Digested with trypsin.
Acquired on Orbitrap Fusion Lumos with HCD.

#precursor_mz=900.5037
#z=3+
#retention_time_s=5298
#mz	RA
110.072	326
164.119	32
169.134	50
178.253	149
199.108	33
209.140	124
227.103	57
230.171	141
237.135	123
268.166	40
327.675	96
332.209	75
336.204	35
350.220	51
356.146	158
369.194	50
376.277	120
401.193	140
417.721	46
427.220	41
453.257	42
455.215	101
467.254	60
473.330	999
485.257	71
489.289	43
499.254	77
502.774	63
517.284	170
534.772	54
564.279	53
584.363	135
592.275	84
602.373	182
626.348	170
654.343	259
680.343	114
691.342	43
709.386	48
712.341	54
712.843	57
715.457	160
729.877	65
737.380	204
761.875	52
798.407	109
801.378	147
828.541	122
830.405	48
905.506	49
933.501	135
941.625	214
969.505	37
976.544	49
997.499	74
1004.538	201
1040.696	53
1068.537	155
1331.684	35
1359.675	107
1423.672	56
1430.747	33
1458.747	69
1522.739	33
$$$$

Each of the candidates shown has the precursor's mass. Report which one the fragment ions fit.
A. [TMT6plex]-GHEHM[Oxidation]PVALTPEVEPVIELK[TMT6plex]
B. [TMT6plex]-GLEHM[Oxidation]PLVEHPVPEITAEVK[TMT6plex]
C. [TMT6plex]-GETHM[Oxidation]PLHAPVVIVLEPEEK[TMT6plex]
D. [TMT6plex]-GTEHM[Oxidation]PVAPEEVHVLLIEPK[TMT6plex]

The peptide is [TMT6plex]-GTEHM[Oxidation]PVAPEEVHVLLIEPK[TMT6plex] (D). Matches among the b and y ions: 1 for A, 1 for B, 6 for C and 21 for D.

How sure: 99%
Matched peaks:
ion	m/z
imm H	110.072
PE-CO internal	199.108
VH-CO internal	209.140
PE internal	227.103
intact tag	230.171
VH internal	237.135
PVA internal	268.166
b4²⁺	327.675
VHV internal	336.204
HVL internal	350.220
PEE internal	356.146
y1	376.277
b5²⁺	401.193
PEEV internal	455.215
y2	473.330
a3	489.289
b7²⁺	499.254
b3	517.284
b8²⁺	534.772
y3-H2O	584.363
PEEVH internal	592.275
y3	602.373
a4	626.348
b4	654.343
PEEVHV internal	691.342
b11²⁺	712.341
b11²⁺ iso1	712.843
y4	715.457
b5-CH4SO	737.380
b12²⁺	761.875
b5	801.378
y5	828.541
b13²⁺	830.405
b7-CH4SO	933.501
y6	941.625
a7	969.505
b7	997.499
b8-CH4SO	1004.538
y7	1040.696
b8	1068.537
b11-CH4SO	1359.675
b11	1423.672
b12-CH4SO	1458.747
b12	1522.739